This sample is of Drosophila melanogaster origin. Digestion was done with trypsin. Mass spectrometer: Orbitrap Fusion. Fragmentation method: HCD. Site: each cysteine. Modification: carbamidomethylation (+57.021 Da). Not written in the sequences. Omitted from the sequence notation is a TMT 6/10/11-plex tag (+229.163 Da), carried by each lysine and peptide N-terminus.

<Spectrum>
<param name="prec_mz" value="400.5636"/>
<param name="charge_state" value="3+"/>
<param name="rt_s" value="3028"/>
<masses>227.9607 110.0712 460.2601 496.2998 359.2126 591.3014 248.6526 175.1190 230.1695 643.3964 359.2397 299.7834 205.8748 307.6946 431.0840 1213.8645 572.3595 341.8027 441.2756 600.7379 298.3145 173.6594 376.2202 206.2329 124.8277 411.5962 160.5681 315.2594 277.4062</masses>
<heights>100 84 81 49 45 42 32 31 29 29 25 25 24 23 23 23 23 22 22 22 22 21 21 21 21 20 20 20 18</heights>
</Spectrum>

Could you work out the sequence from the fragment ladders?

For precursor m/z 400.5636 and charge 3+: neutral mass 1198.669 Da.

The y ladder begins at 19.018 (water plus a proton) and is read from the C-terminus:
y1 175.1190: +156.1012 = R
y3 359.2397: +184.1207 = a gap that fits A + L/I (order open)
y4 496.2998: +137.0601 = H
Difference between MH+ and the last y ion: 703.38 = a gap (residues unknown)

b ions: N-terminus first, starting mass one proton (1.007):
b1 359.2126: +358.2053 = E with the terminal +229.16
b2 460.2601: +101.0475 = T
b3 591.3014: +131.0413 = M

Across the two ladders, b 591.3014 to the complement of y 496.2998: 113.08 = L/I

From these steps alone: ETMLH[184.1207]R. Any L could be I.

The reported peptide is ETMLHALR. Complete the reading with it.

Gap 184.1207 -> AL (184.121)
The whole peptide comes to 1198.670 Da, against 1198.669 measured.

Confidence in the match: confident, 99%
Annotation: H immonium (110.0712); b2 (460.2601); y4 (496.2998); b1 (359.2126); b3 (591.3014); y4²⁺ (248.6526); y1 (175.1190); intact tag (230.1695); y3 (359.2397)